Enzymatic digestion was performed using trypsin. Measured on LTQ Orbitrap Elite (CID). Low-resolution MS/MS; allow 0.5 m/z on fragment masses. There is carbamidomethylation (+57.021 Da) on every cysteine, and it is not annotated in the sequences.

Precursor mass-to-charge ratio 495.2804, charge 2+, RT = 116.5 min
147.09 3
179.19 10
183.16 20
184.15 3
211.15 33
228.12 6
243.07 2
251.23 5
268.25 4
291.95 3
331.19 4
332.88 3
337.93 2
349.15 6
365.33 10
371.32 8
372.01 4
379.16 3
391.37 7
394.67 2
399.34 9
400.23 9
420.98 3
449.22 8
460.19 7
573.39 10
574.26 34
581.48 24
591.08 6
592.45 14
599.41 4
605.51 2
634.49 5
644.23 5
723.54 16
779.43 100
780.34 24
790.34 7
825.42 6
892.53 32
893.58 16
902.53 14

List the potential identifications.
* PLGMISLMK: firm

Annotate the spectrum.
y1: 147.09
y3: 391.37
y7: 779.43
y8: 892.53
b2: 211.15
b3: 268.25
b4: 399.34
b6: 599.41
y4-18: 460.19
y5-18: 573.39
y5-17: 574.26
b6-18: 581.48
b8-18: 825.42
a2: 183.16
a4: 371.32
y7 iso1: 780.34
y8 iso1: 893.58

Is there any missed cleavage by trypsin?
None were missed.

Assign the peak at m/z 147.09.
m/z 147.09 is due to y1, that is, the last residue (K), charge 1+.